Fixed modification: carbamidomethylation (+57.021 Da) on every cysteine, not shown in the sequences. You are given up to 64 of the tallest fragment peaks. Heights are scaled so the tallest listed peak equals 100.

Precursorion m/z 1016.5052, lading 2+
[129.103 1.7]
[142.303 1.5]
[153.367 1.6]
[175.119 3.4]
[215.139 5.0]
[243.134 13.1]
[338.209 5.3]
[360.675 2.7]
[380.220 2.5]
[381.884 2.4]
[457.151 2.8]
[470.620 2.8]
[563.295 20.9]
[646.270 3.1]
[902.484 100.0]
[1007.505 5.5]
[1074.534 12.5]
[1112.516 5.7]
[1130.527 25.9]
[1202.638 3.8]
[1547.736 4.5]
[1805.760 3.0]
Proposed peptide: EILESEEKGDPNKPSGFR (90%)
Theoretical neutral mass: 2030.9909 Da; Share of listed intensity explained: 89%; Cleavages seen: 7 of 17; Protein match: PDZ and LIM domain protein 1 (PDLIM1, O00151); Protein's organism: Homo sapiens; Residues the ladder does not order: E1-I2, L3-E4, S5-E7, G9-D10, P11-K13, P14-F17
Peak assignments: 175.119 y1; 215.139 a2; 243.134 b2; 338.209 b3-H2O; 563.295 y5; 902.484 y8; 1007.505 prec-H2O²⁺; 1074.534 y10; 1112.516 b10-H2O; 1130.527 b10; 1202.638 y11; 1547.736 y14

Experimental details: The analysed material came from Homo sapiens. Precursors were fragmented using HCD.